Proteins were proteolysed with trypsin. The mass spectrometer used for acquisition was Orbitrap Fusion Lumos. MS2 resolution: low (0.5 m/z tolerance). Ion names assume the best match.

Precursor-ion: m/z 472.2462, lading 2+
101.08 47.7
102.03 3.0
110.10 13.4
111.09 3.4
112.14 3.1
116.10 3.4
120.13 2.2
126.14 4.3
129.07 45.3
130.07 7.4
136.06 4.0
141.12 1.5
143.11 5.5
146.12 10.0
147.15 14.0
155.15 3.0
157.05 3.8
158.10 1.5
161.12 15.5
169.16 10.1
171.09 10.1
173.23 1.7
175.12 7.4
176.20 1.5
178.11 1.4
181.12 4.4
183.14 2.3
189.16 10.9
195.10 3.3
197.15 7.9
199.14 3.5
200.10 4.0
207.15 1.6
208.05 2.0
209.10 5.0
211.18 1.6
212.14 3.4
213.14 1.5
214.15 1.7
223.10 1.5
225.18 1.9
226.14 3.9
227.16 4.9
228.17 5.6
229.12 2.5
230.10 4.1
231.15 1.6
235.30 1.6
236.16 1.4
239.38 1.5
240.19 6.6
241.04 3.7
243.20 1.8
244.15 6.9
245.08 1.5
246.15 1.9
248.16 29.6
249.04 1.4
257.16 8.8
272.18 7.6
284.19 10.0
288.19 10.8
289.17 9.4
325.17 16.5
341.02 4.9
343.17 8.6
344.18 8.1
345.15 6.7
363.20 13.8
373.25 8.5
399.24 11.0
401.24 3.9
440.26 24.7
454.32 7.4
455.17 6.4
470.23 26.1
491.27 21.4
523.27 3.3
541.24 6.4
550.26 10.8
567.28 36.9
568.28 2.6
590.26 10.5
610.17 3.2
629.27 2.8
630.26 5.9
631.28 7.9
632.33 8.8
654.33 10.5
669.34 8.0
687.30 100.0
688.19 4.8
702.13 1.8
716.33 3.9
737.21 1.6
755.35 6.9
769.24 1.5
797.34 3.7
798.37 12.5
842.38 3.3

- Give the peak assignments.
  a2 = 101.08, b2 = 129.07, y1 = 147.15, b3-NH3 = 240.19, y2 = 248.16, b3 = 257.16, y3 = 363.20, y4 = 491.27, y5 = 590.26, y6-H2O = 669.34, y6 = 687.30, y6 isotope = 688.19, b8 = 797.34, y7-NH3 = 798.37

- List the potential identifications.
  GAQPVQDTK [very strong]

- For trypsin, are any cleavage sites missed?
  Missed cleavages: none.

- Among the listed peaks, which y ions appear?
  y1, y2, y3, y4, y5 and y6.